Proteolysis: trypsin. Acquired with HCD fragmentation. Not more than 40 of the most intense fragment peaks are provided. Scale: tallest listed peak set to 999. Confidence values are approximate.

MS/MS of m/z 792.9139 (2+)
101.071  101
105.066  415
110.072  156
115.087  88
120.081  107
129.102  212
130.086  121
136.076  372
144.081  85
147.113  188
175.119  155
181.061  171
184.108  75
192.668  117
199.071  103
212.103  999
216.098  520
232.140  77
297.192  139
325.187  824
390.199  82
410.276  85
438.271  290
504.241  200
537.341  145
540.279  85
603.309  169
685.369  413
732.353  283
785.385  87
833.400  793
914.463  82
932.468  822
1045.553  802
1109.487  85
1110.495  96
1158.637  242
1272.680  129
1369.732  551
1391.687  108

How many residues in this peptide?
Peptide length = 14 residues.

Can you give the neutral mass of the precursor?
Using (m/z − 1.00728) × 2, the mass is 1583.813 Da.

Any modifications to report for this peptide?
None to report.

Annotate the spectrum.
y1 +K 147.113, y3 +NE 390.199, y4 +N 504.241, y5 +V 603.309, y6 +E 732.353, y7 +T 833.400, y8 +V 932.468, y9 +L 1045.553, y10 +I 1158.637, y11 +N 1272.680, y12 +P 1369.732, y12 2+ 685.369, b2 +SQ 216.098, b5 +PNI 540.279, y1-H2O 129.102, y1-NH3 130.086, y8-H2O 914.463, b2-NH3 199.071, int PN-CO 184.108, int PN 212.103, int PNI 325.187, int PNIL 438.271, int PNILV 537.341, imm. Q 101.071

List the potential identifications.
  SQPNILVTEVNNEK (0.99)

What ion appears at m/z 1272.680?
That peak, m/z 1272.680, is y11: the last 11 residues (NILVTEVNNEK), charge 1+.

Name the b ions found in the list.
b2 and b5.